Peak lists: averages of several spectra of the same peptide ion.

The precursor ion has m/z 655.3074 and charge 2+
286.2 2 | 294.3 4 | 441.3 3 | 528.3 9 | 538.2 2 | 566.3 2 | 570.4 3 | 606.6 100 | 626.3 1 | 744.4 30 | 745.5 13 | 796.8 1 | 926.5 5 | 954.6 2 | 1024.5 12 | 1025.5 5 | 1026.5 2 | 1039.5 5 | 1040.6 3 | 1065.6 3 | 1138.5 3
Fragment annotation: 294.3 [y2] | 441.3 [y3] | 528.3 [y4] | 744.4 [y6] | 1024.5 [y8] | 286.2 [b3] | 566.3 [b5] | 926.5 [y8-H3PO4] | 1039.5 [y9-H3PO4] | 1065.6 [b10-H3PO4] | 606.6 [parent-H3PO4 2+] | 745.5 [y6 isotope] | 1025.5 [y8 isotope] | 1040.6 [y9-H3PO4 isotope]
Proposed sequence: TALS[Phospho]LSESFFK
Conf.: very strong
PTMs: phosphorylation on S4; Molecular formula: C57H89N12O21P; Intensity explained: 94%; Bond coverage: 5 of 10

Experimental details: The sample originates from Plasmodium falciparum. Fragment ions were generated by CID. Fragment masses are of low resolution, good to about 0.5 m/z.